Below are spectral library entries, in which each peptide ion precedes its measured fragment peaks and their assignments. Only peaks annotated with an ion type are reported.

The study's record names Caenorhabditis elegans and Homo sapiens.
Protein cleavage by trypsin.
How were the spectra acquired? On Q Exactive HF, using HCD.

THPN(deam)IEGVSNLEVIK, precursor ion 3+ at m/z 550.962
129.103	872	y1-H2O
130.087	506	y1-NH3
147.113	999	y1
239.115	730	b2
260.197	366	y2
359.265	232	y3
451.194	227	b4
488.308	238	y4
564.276	234	b5
601.393	188	y5
676.291	96	b6-NH3
715.431	190	y6
750.345	428	b7
802.473	481	y7
Confidence in the match: almost certain, 98%